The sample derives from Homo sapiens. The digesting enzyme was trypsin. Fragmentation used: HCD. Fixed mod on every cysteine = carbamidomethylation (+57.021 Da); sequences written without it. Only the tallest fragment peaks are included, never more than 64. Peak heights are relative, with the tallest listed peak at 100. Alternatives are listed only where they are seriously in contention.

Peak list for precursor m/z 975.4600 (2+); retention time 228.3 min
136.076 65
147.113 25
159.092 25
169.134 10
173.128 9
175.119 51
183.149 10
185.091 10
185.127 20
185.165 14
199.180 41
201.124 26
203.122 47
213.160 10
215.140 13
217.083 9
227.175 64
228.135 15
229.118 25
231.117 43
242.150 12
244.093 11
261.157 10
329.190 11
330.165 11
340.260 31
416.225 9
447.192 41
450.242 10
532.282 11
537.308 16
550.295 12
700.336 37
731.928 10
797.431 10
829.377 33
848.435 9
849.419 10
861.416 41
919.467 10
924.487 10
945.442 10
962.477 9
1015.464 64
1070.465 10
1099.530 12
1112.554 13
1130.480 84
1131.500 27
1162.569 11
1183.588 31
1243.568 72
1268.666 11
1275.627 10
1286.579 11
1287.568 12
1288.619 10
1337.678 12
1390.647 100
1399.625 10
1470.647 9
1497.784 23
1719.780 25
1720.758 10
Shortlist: {"MVTDIFLDWESYQFR": 0.99}
Calculated monoisotopic mass: 1948.9029 Da; Intensity explained: 53%; Bond coverage: 10 of 14; Neutral mass: 1948.905 Da
Fragment matches:
* 136.076 = imm Y
* 159.092 = imm W
* 173.128 = int VT-CO
* 175.119 = y1
* 201.124 = int VT
* 203.122 = a2
* 229.118 = int DI
* 231.117 = b2
* 261.157 = int IF
* 330.165 = int TDI
* 447.192 = b4
* 450.242 = y3
* 700.336 = y5
* 829.377 = y6
* 1015.464 = y7
* 1130.480 = y8
* 1243.568 = y9
* 1390.647 = y10
* 1719.780 = y13